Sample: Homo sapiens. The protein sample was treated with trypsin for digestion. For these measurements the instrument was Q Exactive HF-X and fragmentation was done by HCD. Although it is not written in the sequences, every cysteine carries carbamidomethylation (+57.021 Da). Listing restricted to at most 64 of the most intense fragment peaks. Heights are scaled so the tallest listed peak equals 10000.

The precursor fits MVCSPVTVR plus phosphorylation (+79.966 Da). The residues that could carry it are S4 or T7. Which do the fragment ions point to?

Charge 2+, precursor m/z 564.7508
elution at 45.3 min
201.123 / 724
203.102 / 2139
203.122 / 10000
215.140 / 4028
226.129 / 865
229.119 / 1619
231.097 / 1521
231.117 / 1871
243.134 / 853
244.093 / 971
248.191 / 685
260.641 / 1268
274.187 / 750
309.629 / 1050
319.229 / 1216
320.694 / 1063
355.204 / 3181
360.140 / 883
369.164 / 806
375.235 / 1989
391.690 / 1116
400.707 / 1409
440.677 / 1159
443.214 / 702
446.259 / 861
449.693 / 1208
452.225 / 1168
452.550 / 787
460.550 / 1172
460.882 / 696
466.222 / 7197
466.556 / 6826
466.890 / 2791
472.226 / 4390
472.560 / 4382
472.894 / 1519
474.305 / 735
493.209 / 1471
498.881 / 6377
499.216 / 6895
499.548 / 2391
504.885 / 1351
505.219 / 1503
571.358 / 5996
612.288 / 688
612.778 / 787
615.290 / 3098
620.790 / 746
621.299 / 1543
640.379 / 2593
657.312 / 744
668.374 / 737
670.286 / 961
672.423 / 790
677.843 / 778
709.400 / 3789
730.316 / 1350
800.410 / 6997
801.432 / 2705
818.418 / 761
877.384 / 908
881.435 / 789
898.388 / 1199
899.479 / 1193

Ion(s) y3 at 375.235, y4 at 474.305 and y5 at 571.358: match for S4, no match for T7. The modification is located at S4, i.e. MVCS[+79.9663]PVTVR.

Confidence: high
Assigned peaks: a2 = 203.12 | y7-H3PO4 = 800.41 | y5 = 571.36 | y6-H3PO4 = 640.38 | y3 = 375.24 | b2 = 231.12 | y7-H3PO4^2+ = 400.71 | y7^2+ = 449.69 | y7 = 898.39 | y8-H3PO4 = 899.48 | y6-H3PO4^2+ = 320.69 | y2 = 274.19 | y4 = 474.31